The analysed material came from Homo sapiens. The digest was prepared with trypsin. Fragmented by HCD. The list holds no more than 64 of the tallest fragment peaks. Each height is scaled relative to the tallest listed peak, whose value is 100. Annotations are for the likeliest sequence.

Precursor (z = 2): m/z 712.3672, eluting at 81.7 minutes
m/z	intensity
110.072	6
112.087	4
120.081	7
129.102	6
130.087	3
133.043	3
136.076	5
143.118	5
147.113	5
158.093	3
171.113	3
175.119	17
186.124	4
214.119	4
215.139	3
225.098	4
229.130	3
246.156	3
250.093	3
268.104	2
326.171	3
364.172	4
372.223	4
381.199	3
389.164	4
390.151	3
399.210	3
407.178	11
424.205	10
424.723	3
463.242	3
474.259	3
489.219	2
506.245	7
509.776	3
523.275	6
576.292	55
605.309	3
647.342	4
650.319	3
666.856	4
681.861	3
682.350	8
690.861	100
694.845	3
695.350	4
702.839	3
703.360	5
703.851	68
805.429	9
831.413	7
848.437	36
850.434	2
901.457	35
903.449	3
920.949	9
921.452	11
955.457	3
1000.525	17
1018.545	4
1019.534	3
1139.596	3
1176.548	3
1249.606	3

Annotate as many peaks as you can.
110.072 is imm H | 112.087 is imm R-NH3 | 133.043 is imm C(cam) | 143.118 is int. VA-CO | 158.093 is y1-NH3 | 171.113 is int. VA | 175.119 is y1 | 229.130 is y2-NH3 | 246.156 is y2 | 250.093 is b2-H2O | 268.104 is b2 | 326.171 is int. PLD | 389.164 is y3-NH3 | 407.178 is b3-NH3 | 424.205 is b3 | 424.723 is b7²⁺ | 474.259 is b8²⁺ | 506.245 is b4-NH3 | 509.776 is b9²⁺ | 523.275 is b4 | 576.292 is y5 | 647.342 is y11²⁺ | 703.360 is precursor-H2O²⁺ | 703.851 is precursor-NH3²⁺ | 831.413 is b7-NH3 | 848.437 is b7 | 901.457 is y8 | 1000.525 is y9 | 1018.545 is b9 | 1139.596 is y10-NH3 | 1249.606 is b11

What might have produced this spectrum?
[+43.0058]-SHRVPLDVAC[+57.0215]AR (0.99)